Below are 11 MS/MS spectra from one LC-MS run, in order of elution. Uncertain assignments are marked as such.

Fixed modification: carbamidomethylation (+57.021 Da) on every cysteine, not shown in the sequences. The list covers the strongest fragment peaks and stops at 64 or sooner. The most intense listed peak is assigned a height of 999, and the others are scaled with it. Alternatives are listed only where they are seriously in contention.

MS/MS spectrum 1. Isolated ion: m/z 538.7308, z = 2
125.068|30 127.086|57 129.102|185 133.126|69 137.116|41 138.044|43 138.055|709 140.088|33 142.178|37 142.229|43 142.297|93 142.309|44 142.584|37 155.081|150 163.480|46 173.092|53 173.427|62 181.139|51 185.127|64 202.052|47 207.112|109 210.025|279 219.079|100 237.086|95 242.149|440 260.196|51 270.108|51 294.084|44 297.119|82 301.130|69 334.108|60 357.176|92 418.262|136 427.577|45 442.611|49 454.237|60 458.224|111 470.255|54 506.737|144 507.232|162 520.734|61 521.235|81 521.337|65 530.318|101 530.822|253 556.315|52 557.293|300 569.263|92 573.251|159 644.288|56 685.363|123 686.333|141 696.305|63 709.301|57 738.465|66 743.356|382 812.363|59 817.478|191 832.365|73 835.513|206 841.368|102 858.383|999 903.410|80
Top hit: M(ox)EGGEVTGDR(+10) - 0.80
Ions assigned: 185.13 [y1+] | 270.11 [b3-CH4SO+] | 334.11 [b3+] | 357.18 [y3+] | 458.22 [y4+] | 557.29 [y5+] | 686.33 [y6+] | 743.36 [y7+]

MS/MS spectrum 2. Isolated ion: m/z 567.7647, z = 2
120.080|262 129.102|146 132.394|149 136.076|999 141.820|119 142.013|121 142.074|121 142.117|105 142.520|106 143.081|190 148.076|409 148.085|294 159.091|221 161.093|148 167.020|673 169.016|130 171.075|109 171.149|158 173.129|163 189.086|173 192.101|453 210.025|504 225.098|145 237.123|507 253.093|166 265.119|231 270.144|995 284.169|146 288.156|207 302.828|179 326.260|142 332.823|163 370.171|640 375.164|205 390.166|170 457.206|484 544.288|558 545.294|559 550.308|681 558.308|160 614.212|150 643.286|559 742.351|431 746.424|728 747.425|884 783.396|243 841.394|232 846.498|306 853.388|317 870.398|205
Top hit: YTQVWSHDV - 0.99
Chemical formula: C52H71N13O16
Ions assigned: 136.08 [imm. Y] | 159.09 [imm. W] | 237.12 [a2+] | 265.12 [b2+] | 370.17 [y3+] | 375.16 [b3-H2O+] | 457.21 [y4+] | 643.29 [y5+] | 742.35 [y6+] | 853.39 [y7-NH3+] | 870.40 [y7+]

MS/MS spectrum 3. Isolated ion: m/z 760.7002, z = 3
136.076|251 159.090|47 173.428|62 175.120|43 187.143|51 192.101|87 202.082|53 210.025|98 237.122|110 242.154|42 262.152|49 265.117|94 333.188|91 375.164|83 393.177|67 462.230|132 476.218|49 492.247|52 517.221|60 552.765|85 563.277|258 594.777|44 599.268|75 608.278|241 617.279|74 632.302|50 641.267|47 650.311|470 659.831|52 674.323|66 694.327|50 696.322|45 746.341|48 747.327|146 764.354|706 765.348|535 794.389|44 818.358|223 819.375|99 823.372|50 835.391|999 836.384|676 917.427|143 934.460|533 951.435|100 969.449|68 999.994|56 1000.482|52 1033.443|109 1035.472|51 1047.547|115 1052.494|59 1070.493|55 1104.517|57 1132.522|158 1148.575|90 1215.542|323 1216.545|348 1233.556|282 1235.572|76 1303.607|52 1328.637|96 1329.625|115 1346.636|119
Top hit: YTQVW(ox)SHDVTIVANSTEASR - 0.65; YTQVWSH(ox)DVTIVANSTEASR - 0.10
Positional isomers that this scan does not fully resolve.
Ions assigned for the first candidate: 136.08 [imm. Y] | 159.09 [imm. W] | 175.12 [y1+] | 202.08 [int. NS] | 237.12 [a2+] | 262.15 [y2+] | 265.12 [b2+] | 333.19 [y3+] | 375.16 [b3-H2O+] | 393.18 [b3+] | 462.23 [y4+] | 492.25 [b4+] | 517.22 [b8++] | 563.28 [y5+] | 608.28 [b10-H2O++] | 617.28 [b10++] | 632.30 [y6-H2O+] | 650.31 [y6+] | 694.33 [b5+] | 746.34 [y7-H2O+] | 747.33 [y7-NH3+] | 764.35 [y7+] | 818.36 [y8-NH3+] | 835.39 [y8+] | 917.43 [y9-NH3+] | 934.46 [y9+] | 999.99 [y18-NH3++] | 1033.44 [b8+] | 1047.55 [y10+] | 1104.52 [a9+] | 1132.52 [b9+] | 1148.58 [y11+] | 1215.54 [b10-H2O+] | 1216.55 [b10-NH3+] | 1233.56 [b10+] | 1328.64 [b11-H2O+] | 1329.63 [b11-NH3+] | 1346.64 [b11+]

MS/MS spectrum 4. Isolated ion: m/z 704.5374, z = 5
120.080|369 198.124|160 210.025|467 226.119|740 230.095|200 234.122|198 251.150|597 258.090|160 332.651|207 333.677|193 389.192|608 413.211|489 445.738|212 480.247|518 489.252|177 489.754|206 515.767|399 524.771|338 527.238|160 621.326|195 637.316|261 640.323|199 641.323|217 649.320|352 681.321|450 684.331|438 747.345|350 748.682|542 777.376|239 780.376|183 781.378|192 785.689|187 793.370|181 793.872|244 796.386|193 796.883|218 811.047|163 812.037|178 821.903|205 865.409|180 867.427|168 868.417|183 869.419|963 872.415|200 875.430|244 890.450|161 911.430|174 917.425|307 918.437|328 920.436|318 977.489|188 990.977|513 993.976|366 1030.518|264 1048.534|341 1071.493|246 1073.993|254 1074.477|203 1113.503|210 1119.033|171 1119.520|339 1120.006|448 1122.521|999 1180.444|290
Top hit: LHNFHQLSAPK(+8)PCFTFSHPNR(+10)DPMIDNNR(+10) - 0.90
Chemical formula: C135[13C]18H228N38[15N]10O43S2
Ions assigned: 120.08 [imm. F] | 230.10 [int. PC-CO] | 251.15 [b2+] | 258.09 [int. PC] | 389.19 [b6++] | 413.21 [y3+] | 445.74 [b7++] | 480.25 [b8-H2O++] | 489.25 [b8++] | 489.75 [b8++ 13C] | 515.77 [b9-H2O++] | 524.77 [b9++] | 527.24 [int. NFHQ] | 621.33 [a5+] | 641.32 [y5+] | 649.32 [b5+] | 681.32 [y11++] | 777.38 [b6+] | 793.37 [y13++] | 793.87 [y13++ 13C] | 869.42 [y7+] | 890.45 [b7+] | 917.43 [y15++] | 977.49 [b8+] | 990.98 [y16++] | 1030.52 [b9-H2O+] | 1048.53 [b9+] | 1119.03 [b19-H2O++] | 1119.52 [y18++]

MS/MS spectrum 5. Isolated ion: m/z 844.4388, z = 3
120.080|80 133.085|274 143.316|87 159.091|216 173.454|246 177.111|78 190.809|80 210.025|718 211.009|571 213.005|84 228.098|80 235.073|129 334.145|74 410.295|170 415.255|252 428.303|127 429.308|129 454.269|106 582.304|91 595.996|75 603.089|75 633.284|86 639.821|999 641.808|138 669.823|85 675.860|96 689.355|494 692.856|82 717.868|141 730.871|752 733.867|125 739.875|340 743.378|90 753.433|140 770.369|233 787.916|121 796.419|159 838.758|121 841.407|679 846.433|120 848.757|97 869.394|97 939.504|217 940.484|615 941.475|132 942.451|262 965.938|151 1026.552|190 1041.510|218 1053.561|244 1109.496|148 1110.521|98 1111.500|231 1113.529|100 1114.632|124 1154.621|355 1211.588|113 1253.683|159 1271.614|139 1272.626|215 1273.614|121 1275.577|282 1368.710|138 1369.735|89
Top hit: VR(+6)YTQVWSHDVTIVANSTEASR(+6) - 0.90
Chemical formula: C97[13C]12H171N33O36
Ions assigned: 159.09 [imm. W] | 582.30 [b9++] | 639.82 [b10++] | 675.86 [y13-H2O++] | 689.36 [b11++] | 730.87 [b12-H2O++] | 739.88 [b12++] | 753.43 [b6+] | 770.37 [y7+] | 787.92 [b13-NH3++] | 796.42 [b13++] | 838.76 [prec-NH3+++] | 841.41 [y8+] | 939.50 [b7+] | 940.48 [y9+] | 1026.55 [b8+] | 1053.56 [y10+] | 1154.62 [y11+] | 1253.68 [y12+] | 1368.71 [y13+]

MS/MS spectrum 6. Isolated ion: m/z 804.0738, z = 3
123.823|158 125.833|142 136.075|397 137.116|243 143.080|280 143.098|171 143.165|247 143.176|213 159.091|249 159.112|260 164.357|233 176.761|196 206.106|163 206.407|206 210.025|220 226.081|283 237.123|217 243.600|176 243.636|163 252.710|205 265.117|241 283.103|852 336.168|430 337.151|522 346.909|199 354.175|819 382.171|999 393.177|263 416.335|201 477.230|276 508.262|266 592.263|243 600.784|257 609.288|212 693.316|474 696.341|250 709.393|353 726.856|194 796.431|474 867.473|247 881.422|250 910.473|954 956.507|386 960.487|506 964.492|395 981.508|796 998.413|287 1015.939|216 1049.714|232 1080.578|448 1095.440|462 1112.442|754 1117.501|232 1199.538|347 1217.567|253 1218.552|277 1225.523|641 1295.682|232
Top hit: YTQVWSHDVTIVANSTEASR(+10)K(+8) - 0.90
Chemical formula: C92[13C]12H162N24[15N]6O35
Ions assigned: 136.08 [imm. Y] | 137.12 [y1-H2O+] | 159.09 [imm. W] | 237.12 [a2+] | 265.12 [b2+] | 393.18 [b3+] | 609.29 [b10++] | 709.39 [y6+] | 796.43 [y7+] | 910.47 [y8+] | 964.49 [y9-NH3+] | 981.51 [y9+] | 1080.58 [y10+] | 1199.54 [b10-H2O+] | 1217.57 [b10+]

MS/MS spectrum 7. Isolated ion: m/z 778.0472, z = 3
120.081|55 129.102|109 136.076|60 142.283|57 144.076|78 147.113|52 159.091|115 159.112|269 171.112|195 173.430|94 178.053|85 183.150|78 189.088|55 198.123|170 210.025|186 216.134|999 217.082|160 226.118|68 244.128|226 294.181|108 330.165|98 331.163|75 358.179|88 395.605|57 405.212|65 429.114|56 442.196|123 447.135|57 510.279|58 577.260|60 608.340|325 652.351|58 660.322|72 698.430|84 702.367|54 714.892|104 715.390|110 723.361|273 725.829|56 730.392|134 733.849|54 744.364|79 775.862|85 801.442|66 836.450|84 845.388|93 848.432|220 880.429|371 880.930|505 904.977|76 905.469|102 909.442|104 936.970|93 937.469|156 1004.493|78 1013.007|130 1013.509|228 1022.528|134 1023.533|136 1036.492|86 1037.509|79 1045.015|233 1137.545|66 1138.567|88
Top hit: no confident match

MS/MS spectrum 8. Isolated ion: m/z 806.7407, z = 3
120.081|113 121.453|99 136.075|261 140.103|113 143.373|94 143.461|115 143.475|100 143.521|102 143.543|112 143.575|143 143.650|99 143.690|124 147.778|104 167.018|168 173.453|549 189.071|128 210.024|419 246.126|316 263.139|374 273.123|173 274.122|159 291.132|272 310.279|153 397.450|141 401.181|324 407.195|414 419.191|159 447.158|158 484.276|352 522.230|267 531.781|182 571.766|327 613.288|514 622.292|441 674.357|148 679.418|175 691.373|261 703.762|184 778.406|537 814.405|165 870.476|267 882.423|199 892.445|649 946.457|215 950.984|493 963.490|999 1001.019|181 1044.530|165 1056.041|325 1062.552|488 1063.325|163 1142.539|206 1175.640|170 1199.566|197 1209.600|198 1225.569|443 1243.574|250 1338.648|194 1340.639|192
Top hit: (+26)-YTQVWSHDVTIVANSTEASRK - 0.60
Ions assigned: 136.08 [imm. Y] | 263.14 [a2+] | 273.12 [b2-H2O+] | 291.13 [b2+] | 401.18 [b3-H2O+] | 419.19 [b3+] | 522.23 [b8++] | 531.78 [y10++] | 571.77 [b9++] | 613.29 [b10-H2O++] | 622.29 [b10++] | 691.37 [y6+] | 778.41 [y7+] | 892.45 [y8+] | 946.46 [y9-NH3+] | 950.98 [y17++] | 963.49 [y9+] | 1044.53 [y10-H2O+] | 1056.04 [y19-NH3++] | 1062.55 [y10+] | 1142.54 [b9+] | 1175.64 [y11+] | 1209.60 [prec++] | 1225.57 [b10-H2O+] | 1243.57 [b10+] | 1338.65 [b11-H2O+]

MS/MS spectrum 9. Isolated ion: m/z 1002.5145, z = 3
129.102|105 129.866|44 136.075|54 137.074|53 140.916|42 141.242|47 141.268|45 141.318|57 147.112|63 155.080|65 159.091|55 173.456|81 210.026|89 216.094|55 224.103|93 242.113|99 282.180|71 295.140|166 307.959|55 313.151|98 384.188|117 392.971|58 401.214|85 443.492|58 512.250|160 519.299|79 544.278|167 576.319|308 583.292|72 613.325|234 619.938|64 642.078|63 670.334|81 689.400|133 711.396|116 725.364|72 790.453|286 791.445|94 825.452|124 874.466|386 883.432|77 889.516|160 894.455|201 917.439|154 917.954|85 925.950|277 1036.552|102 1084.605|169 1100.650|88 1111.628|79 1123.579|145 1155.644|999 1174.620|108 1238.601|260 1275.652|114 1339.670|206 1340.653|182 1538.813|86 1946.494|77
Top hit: no confident match

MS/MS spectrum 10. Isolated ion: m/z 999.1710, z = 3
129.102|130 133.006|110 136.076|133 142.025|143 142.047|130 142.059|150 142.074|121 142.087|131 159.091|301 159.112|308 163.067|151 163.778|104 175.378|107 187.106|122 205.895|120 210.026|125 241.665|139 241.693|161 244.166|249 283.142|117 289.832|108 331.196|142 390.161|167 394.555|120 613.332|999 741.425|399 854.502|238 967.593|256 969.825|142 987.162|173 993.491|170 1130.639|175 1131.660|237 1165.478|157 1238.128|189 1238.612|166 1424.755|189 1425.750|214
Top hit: VSITCKASQDVTTAVSWYQQKPGQSPK isolated at M+1 - 0.30; VSITCKASQDVSTTVAWYQQKPGQSPK isolated at M+1 - 0.25
The evidence is split between these peptides.
Ions assigned for the first candidate: 129.10 [y1-H2O+] | 136.08 [imm. Y] | 159.09 [imm. W] | 159.11 [a2+] | 187.11 [b2+] | 244.17 [y2+] | 283.14 [int. PGQ] | 331.20 [y3+] | 613.33 [y6+] | 741.43 [y7+]

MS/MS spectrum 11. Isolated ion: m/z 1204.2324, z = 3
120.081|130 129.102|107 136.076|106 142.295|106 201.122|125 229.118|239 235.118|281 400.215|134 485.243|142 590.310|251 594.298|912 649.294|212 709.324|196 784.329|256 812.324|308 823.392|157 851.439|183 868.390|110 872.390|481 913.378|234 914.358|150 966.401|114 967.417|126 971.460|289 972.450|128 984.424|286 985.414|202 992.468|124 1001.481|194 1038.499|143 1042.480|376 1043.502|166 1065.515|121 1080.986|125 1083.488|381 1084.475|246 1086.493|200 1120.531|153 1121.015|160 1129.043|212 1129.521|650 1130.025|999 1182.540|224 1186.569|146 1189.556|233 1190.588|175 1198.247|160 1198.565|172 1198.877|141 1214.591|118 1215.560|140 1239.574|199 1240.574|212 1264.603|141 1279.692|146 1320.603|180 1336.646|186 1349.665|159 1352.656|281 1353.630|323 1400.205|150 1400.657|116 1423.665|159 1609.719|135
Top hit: VEMEDAHTAVVGIPHGLDNW(ox)SFFAVYDGHAGSR(+10) - 0.40; VEMEDAHTAVVGIPH(ox)GLDNWSFFAVYDGHAGSR(+10) - 0.30; VEMEDAHTAVVGIP(ox)HGLDNWSFFAVYDGHAGSR(+10) - 0.25
Positional isomers that this scan does not fully resolve.
Ions assigned for the first candidate: 120.08 [imm. F] | 136.08 [imm. Y] | 201.12 [a2+] | 229.12 [b2+] | 235.12 [int. PH] | 400.22 [y4+] | 594.30 [y6+] | 709.32 [y7+] | 784.33 [a7+] | 812.32 [b7+] | 872.39 [y8+] | 913.38 [b8+] | 966.40 [b9-H2O+] | 971.46 [y9+] | 984.42 [b9+] | 1042.48 [y10+] | 1083.49 [b10+] | 1121.02 [y20-H2O++] | 1129.04 [b21-H2O++] | 1129.52 [b21-NH3++] | 1130.03 [y20++] | 1182.54 [b11+] | 1186.57 [y21++] | 1189.56 [y11+] | 1198.25 [prec-H2O+++] | 1198.57 [prec-NH3+++] | 1239.57 [b12+] | 1240.57 [b12+ 13C] | 1264.60 [y23++] | 1320.60 [b24++] | 1336.65 [y12+] | 1349.67 [y25++] | 1352.66 [b13+] | 1400.21 [y26++] | 1423.67 [y13+]

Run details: Digestion was done with trypsin. Setup: Orbitrap Fusion, HCD.